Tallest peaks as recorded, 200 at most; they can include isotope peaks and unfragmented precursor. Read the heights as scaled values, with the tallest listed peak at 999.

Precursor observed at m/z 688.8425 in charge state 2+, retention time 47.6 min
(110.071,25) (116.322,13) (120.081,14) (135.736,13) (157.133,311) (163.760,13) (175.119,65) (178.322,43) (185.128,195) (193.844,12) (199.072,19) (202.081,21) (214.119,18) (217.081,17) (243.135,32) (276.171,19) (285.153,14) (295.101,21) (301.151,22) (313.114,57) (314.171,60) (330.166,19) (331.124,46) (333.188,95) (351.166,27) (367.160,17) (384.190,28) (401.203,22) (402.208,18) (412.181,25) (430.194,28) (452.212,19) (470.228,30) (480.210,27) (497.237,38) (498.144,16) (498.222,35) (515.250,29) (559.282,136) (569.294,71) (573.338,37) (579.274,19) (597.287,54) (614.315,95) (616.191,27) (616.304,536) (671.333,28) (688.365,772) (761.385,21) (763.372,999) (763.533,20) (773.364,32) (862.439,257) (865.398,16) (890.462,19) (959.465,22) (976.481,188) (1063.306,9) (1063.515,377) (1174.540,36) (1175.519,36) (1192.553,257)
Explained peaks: 120.081 = imm(F), 157.133 = a2, 175.119 = y1, 185.128 = b2, 199.072 = internal ES-H2O, 202.081 = internal SN, 214.119 = internal NV, 217.081 = internal ES, 243.135 = internal LE, 301.151 = internal SNV, 313.114 = internal ESN-H2O, 314.171 = b3, 330.166 = internal LES, 331.124 = internal ESN, 333.188 = y3, 401.203 = b4, 430.194 = internal ESNV, 497.237 = b5-H2O, 498.222 = b5-NH3, 515.250 = b5, 559.282 = y5, 597.287 = b6-NH3, 614.315 = b6, 616.304 = y6, 761.385 = b7, 763.372 = y7, 862.439 = y8, 959.465 = y9-NH3, 976.481 = y9, 1063.515 = y10, 1174.540 = y11-H2O, 1192.553 = y11
Plausible peptides:
#1 ALESNVFGPEGTR (99%)
PTMs: none
Monoisotopic mass: 1375.6732 Da
Mass error: -2.0 ppm
Bonds covered: 9 of 12
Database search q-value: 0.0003
Precursor neutral mass: 1375.670 Da
Order not shown by the fragments: A1-L2, P9-E10, G11-T12

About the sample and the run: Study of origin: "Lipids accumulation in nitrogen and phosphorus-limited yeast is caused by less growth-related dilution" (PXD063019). The study's record names Yarrowia lipolytica and Rhodotorula toruloides. Experimental condition: strain: IFO0880; material: cells; method: label-free data-dependent acquisition, Orbitrap Fusion Lumos. Enzyme used for proteolysis: trypsin. Fragment ions were generated by HCD.